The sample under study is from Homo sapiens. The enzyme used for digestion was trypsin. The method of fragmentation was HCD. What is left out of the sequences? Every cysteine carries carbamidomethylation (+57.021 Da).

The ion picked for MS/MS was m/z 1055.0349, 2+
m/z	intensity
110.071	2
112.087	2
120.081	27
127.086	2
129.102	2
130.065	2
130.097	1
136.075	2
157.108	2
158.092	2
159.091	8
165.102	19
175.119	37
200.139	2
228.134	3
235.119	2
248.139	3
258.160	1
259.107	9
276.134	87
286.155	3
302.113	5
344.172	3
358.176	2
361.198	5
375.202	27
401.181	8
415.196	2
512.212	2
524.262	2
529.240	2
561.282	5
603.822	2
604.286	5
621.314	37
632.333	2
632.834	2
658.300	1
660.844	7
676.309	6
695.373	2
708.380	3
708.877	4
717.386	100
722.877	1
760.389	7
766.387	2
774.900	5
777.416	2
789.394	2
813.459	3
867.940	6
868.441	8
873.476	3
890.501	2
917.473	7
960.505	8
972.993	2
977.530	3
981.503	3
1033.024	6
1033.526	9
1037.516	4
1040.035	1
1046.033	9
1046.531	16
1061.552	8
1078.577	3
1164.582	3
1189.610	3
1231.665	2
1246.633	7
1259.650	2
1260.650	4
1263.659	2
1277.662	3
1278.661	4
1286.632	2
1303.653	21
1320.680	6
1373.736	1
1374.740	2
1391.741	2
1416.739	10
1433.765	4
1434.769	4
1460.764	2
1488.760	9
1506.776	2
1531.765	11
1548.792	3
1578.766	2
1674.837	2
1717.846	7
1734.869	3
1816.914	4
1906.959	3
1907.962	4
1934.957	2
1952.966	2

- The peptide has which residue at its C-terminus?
  Arginine (R).

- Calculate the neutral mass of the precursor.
  2108.055 Da, where the mass equals 2 times (m/z − 1.00728).

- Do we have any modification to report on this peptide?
  Nope.

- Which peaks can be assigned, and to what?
  175.119 [y(1)+ +R], 361.198 [y(2)+ +W], 524.262 [y(3)+ +Y], 621.314 [y(4)+ +P], 777.416 [y(5)+ +R], 890.501 [y(6)+ +I], 977.530 [y(7)+ +S], 1078.577 [y(8)+ +T], 603.822 [y(9)++ +Q], 1263.659 [y(10)+ +G], 632.333 [y(10)++], 1320.680 [y(11)+ +G], 660.844 [y(11)++], 1433.765 [y(12)+ +L], 717.386 [y(12)++], 1548.792 [y(13)+ +D], 774.900 [y(13)++], 1734.869 [y(14)+ +W], 867.940 [y(14)++], 917.473 [y(15)++ +V], 981.503 [y(16)++ +Q], 276.134 [b(2)+ +FQ], 375.202 [b(3)+ +V], 561.282 [b(4)+ +W], 676.309 [b(5)+ +D], 789.394 [b(6)+ +L], 1488.760 [b(13)+], 1934.957 [b(16)+ +PYW], 157.108 [y(1)-H2O+], 158.092 [y(1)-NH3+], 344.172 [y(2)-NH3+], 604.286 [y(4)-NH3+], 760.389 [y(5)-NH3+], 873.476 [y(6)-NH3+], 960.505 [y(7)-NH3+], 1061.552 [y(8)-NH3+], 1189.610 [y(9)-NH3+], 1246.633 [y(10)-NH3+], 1303.653 [y(11)-NH3+], 1416.739 [y(12)-NH3+], 708.380 [y(12)-H2O++], 708.877 [y(12)-NH3++], 1531.765 [y(13)-NH3+], 766.387 [y(13)-NH3++], 1717.846 [y(14)-NH3+], 1816.914 [y(15)-NH3+], 972.993 [y(16)-NH3++], 259.107 [b(2)-NH3+], 358.176 [b(3)-NH3+], 658.300 [b(5)-H2O+], 248.139 [a(2)+], 1460.764 [a(13)+], 1906.959 [a(16)+], 1046.033 [prec-H2O++], 1046.531 [prec-NH3++], 200.139 [int. QV-CO], 228.134 [int. QV], 258.160 [int. VW-CO], 286.155 [int. VW], 302.113 [int. WD], 401.181 [int. VWD], 415.196 [int. WDL], 529.240 [int. QVWD], 112.087 [immonium R-NH3], 120.081 [immonium F], 136.075 [immonium Y], 159.091 [immonium W], 632.834 [y(10)++ 13C], 868.441 [y(14)++ 13C], 1434.769 [y(12)+ 13C], 1907.962 [a(16)+ 13C]

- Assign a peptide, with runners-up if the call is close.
  1. FQVWDLGGQTSIRPYWR (very strong, 99%)

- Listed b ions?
  b2, b3, b4, b5, b6, b13 and b16.

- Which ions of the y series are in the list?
  y1, y2, y3, y4, y5, y6, y7, y8, y9, y10, y11, y12, y13, y14, y15 and y16.